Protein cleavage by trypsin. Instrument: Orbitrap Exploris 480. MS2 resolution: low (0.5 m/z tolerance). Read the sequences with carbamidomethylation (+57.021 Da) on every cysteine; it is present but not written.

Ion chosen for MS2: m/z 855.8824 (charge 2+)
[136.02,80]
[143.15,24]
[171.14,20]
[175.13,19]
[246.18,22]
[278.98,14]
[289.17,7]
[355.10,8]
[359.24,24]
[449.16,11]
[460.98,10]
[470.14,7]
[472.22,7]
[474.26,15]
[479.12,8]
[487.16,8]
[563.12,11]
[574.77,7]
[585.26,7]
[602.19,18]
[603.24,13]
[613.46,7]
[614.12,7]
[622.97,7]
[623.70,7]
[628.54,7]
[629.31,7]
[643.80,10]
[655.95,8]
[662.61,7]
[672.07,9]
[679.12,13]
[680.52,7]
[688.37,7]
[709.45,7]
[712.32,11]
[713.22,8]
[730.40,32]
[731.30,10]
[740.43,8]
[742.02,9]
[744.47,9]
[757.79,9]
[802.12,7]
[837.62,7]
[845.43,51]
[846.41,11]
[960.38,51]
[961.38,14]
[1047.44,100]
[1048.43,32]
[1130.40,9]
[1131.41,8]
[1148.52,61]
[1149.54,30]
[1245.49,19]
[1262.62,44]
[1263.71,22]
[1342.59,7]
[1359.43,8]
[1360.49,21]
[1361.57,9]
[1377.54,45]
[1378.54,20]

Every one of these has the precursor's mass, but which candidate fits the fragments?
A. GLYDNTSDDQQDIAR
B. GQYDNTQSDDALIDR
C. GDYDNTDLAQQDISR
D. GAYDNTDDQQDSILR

A, i.e. GLYDNTSDDQQDIAR. b and y ions matched: 16 for A, 2 for B, 2 for C and 3 for D.

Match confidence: 99%
Matched peaks: imm(Y) = 136.02, a2 = 143.15, b2 = 171.14, y1 = 175.13, y2 = 246.18, y3 = 359.24, b4 = 449.16, y4 = 474.26, b5 = 563.12, y10^2+ = 574.77, y5-NH3 = 585.26, y5 = 602.19, y11-H2O^2+ = 622.97, y6-H2O = 712.32, y6 = 730.40, y6 isotope = 731.30, y7 = 845.43, y7 isotope = 846.41, y8 = 960.38, y8 isotope = 961.38, y9 = 1047.44, y9 isotope = 1048.43, y10 = 1148.52, y10 isotope = 1149.54, y11-NH3 = 1245.49, y11 = 1262.62, y11 isotope = 1263.71, y12-H2O = 1359.43, y12-NH3 = 1360.49, y12-NH3 isotope = 1361.57, y12 = 1377.54, y12 isotope = 1378.54